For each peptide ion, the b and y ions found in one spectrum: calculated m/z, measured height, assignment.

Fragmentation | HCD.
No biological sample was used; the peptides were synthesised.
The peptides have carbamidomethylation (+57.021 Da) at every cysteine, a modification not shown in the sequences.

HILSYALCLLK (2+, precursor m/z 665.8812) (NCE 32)
147.113 13 y1
251.150 90 b2
260.197 10 y2
343.187 2 b6²⁺
364.234 10 b3
373.281 8 y3
399.729 5 b7²⁺
451.266 2 b4
479.744 3 b8²⁺
533.312 17 y4
614.330 3 b5
646.396 8 y5
685.367 13 b6
717.433 9 y6
798.451 13 b7
880.496 9 y7
958.482 13 b8
967.528 31 y8
1071.566 8 b9
1080.612 100 y9
1184.650 2 b10
1193.696 21 y10

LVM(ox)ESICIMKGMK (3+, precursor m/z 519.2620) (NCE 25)
147.113 6 y1
213.160 16 b2
335.175 3 y3
360.195 3 b3
434.216 2 y7²⁺
490.758 2 y8²⁺
534.274 7 y9²⁺
594.310 5 y5
598.795 13 y10²⁺
672.313 100 y11²⁺
707.394 4 y6
721.847 23 y12²⁺
867.425 5 y7
980.509 2 y8
1067.541 3 y9

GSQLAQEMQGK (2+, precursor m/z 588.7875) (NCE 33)
145.061 8 b2
147.113 8 y1
204.134 32 y2
273.119 39 b3
332.193 25 y3
360.671 1 y6²⁺
386.203 13 b4
396.189 1 y7²⁺
457.241 7 b5
463.233 29 y4
516.761 1 y9²⁺
585.299 1 b6
592.276 31 y5
714.342 2 b7
720.334 35 y6
791.372 100 y7
845.382 1 b8
904.456 45 y8
1032.514 2 y9

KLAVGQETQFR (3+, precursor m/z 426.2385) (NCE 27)
175.119 19 y1
225.627 2 y3²⁺
235.160 2 b5²⁺
242.186 5 b2
276.150 9 y4²⁺
299.190 2 b6²⁺
313.223 21 b3
322.187 50 y2
363.711 2 b7²⁺
412.292 42 b4
414.235 5 b8²⁺
433.212 16 y7²⁺
450.246 63 y3
469.313 30 b5
551.294 100 y4
597.372 32 b6
680.336 73 y5
726.414 15 b7
827.462 2 b8
865.416 3 y7

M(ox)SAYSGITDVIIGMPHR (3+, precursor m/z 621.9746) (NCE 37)
175.119 35 y1
235.075 34 b2
306.112 17 b3
409.231 36 y3
540.271 11 y4
597.293 100 y5
613.229 11 b6
710.377 95 y6
726.313 15 b7
823.461 43 y7
942.387 20 b9
1037.556 12 y9
1138.604 15 y10

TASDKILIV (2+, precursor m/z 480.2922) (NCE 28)
118.086 35 y1
173.092 54 b2
231.170 22 y2
260.124 2 b3
365.211 6 b7²⁺
375.151 3 b4
421.753 2 b8²⁺
503.246 9 b5
585.433 2 y5
616.330 32 b6
700.460 4 y6
729.414 100 b7
787.492 40 y7
842.498 27 b8
858.529 5 y8

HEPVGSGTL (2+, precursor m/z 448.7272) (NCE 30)
132.102 63 y1
233.150 24 y2
260.629 2 b5²⁺
267.109 100 b2
290.171 2 y3
304.145 4 b6²⁺
364.162 1 b3
383.180 7 b8²⁺
463.230 28 b4
520.251 23 b5
607.283 23 b6
664.305 58 b7
765.353 37 b8

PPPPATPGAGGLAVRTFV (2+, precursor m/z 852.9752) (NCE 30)
195.113 11 b2
561.303 2 b6
572.827 4 y12²⁺
623.351 2 y13²⁺
707.396 6 y15²⁺
755.922 100 y16²⁺
804.449 55 y17²⁺
919.536 1 y9
1144.647 14 y12
1245.695 2 y13
1316.732 2 y14
1413.785 7 y15
1510.838 14 y16

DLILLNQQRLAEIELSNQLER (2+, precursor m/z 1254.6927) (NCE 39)
175.119 69 y1
229.118 75 b2
304.162 10 y2
342.202 100 b3
417.246 10 y3
455.286 35 b4
545.304 9 y4
568.370 6 b5
604.362 2 b10²⁺
639.880 2 b11²⁺
659.347 9 y5
682.413 2 b6
704.401 1 b12²⁺
746.379 15 y6
785.931 2 y13²⁺
810.472 4 b7
849.960 2 y14²⁺
859.463 34 y7
913.990 3 y15²⁺
971.011 4 y16²⁺
988.506 16 y8
1027.553 5 y17²⁺
1084.095 4 y18²⁺
1094.632 10 b9
1101.590 23 y9
1140.637 4 y19²⁺
1197.179 42 y20²⁺
1207.716 3 b10
1230.632 13 y10
1278.753 6 b11
1301.670 23 y11
1407.795 13 b12
1414.754 19 y12
1520.880 5 b13
1649.922 13 b14
1763.006 2 b15
1850.038 1 b16
1964.081 2 b17

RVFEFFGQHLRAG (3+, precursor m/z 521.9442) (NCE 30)
147.076 3 y2
256.177 3 b2
266.648 3 b4²⁺
277.164 64 y5²⁺
303.178 25 y3
340.182 3 b5²⁺
341.193 6 y6²⁺
369.704 33 y7²⁺
403.245 12 b3
413.716 3 b6²⁺
416.262 66 y4
442.227 4 b7²⁺
443.238 22 y8²⁺
516.772 13 y9²⁺
532.288 81 b4
553.320 93 y5
574.785 13 b9²⁺
631.327 3 b10²⁺
654.828 3 y11²⁺
679.356 100 b5
681.379 25 y6
704.362 3 y12²⁺
738.401 63 y7
826.425 19 b6
883.446 19 b7
885.469 15 y8
1011.505 22 b8
1032.537 3 y9

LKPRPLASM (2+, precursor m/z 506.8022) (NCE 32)
150.058 5 y1
237.090 4 y2
242.186 6 b2
386.213 1 y7²⁺
450.260 2 y8²⁺
518.264 2 y5
771.418 100 y7
776.514 5 b7
863.546 2 b8
899.513 1 y8

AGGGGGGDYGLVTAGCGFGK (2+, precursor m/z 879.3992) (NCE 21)
147.113 4 y1
204.134 17 y2
243.109 2 b4
300.130 6 b5
351.203 4 y3
357.152 5 b6
408.224 16 y4
414.173 3 b7
529.200 25 b8
568.255 9 y5
625.276 47 y6
692.263 21 b9
696.313 32 y7
729.838 2 y15²⁺
749.285 6 b10
758.348 9 y16²⁺
786.859 9 y17²⁺
797.361 100 y8
815.370 25 y18²⁺
843.881 9 y19²⁺
862.369 32 b11
896.429 57 y9
961.437 44 b12
1009.514 12 y10
1062.485 12 b13
1066.535 45 y11
1133.522 14 b14
1190.544 3 b15
1229.598 21 y12
1344.625 8 y13
1350.574 5 b16
1401.647 7 y14
1407.596 2 b17
1458.668 6 y15
1515.690 2 y16
1554.664 7 b18
1611.686 2 b19
1629.733 1 y18